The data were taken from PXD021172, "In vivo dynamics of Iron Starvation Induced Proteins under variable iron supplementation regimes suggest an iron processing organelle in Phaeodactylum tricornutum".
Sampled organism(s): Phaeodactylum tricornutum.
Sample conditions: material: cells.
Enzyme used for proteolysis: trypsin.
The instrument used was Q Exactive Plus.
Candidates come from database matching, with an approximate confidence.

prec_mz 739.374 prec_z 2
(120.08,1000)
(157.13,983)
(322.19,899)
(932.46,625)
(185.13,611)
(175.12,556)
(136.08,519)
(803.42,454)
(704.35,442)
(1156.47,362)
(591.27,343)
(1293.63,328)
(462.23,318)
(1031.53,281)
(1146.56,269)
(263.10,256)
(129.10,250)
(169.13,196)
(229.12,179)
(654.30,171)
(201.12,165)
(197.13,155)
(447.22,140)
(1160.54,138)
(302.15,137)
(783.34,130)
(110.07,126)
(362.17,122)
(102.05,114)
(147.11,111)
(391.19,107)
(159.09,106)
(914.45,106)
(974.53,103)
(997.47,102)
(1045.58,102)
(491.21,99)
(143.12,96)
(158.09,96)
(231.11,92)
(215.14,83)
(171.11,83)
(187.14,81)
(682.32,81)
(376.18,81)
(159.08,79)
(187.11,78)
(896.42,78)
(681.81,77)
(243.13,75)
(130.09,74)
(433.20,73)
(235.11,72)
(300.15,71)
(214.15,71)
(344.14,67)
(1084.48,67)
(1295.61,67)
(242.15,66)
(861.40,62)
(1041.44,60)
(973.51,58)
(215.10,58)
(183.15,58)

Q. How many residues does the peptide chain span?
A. The peptide has 13 residues.

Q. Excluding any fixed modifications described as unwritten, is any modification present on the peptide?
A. The answer is no.

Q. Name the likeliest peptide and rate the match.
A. AIFDVEVLEASER
Reliability: strong, 90%

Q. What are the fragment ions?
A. E immonium 102.05; F immonium 120.08; a2 157.13; y1-NH3 158.09; int. AS 159.08; y1 175.12; b2 185.13; int. DV-CO 187.11; int. VE-CO 201.12; int. DV 215.10; int. LE-CO 215.14; int. VE 229.12; int. FD-CO 235.11; int. LE 243.13; int. FD 263.10; int. DVE 344.14; int. FDV 362.17; int. IFD 376.18; y3 391.19; b4 447.22; y4 462.23; int. FDVE 491.21; y5 591.27; y6 704.35; y7 803.42; y8-H2O 914.45; y8 932.46; y9 1031.53; y10 1146.56; y11 1293.63

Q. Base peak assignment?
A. m/z 120.08 = F immonium; the immonium ion of phenylalanine.

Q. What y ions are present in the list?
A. y1, y3, y4, y5, y6, y7, y8, y9, y10 and y11.

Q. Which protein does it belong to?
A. Trigger factor C-terminal domain-containing protein (PTTT1_LOCUS6190, A0A8J9RZG7), residues 12 to 24.